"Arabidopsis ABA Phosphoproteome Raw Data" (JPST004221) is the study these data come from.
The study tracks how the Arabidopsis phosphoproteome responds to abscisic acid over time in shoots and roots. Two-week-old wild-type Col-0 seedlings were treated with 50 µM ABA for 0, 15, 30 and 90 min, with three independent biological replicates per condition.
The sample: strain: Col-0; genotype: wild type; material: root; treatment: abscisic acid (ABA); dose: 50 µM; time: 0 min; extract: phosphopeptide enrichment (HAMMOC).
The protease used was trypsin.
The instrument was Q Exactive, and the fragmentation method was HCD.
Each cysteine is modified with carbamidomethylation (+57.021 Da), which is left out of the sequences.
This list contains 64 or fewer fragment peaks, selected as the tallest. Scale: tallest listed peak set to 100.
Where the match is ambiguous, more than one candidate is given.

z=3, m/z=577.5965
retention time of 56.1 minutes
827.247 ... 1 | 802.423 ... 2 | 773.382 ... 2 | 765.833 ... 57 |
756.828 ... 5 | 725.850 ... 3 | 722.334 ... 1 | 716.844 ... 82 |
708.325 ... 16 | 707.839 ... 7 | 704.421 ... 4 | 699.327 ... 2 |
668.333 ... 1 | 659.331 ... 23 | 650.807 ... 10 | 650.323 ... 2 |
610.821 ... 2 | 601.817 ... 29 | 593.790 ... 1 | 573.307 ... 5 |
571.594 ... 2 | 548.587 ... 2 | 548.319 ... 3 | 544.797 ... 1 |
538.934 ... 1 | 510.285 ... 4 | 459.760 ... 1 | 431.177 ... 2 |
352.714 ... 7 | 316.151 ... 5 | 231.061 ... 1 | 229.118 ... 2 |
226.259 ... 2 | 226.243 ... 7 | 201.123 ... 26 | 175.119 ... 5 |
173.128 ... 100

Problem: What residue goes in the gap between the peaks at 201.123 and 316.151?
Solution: Taking the difference yields 115.028, in agreement with aspartate (D), residue mass 115.027.

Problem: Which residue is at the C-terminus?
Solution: R, arginine.

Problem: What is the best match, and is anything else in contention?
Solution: SLDDGGS[Phospho]TVDRPYLR 0.98

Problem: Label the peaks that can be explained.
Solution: 173.128 a2 | 175.119 y1 | 201.123 b2 | 229.118 LD internal | 231.061 DD internal | 316.151 b3 | 352.714 y5^2 | 431.177 b4 | 459.760 y7^2 | 510.285 y8^2 | 544.797 y9-H3PO4^2 | 548.319 y4 | 548.587 y14^3 | 571.594 precursor-H2O^3 | 573.307 y10-H3PO4^2 | 593.790 y9^2 | 601.817 y11-H3PO4^2 | 650.807 y11^2 | 659.331 y12-H3PO4^2 | 704.421 y5 | 708.325 y12^2 | 716.844 y13-H3PO4^2 | 756.828 y13-H2O^2 | 765.833 y13^2 | 773.382 y14-H3PO4^2 | 802.423 y6-NH3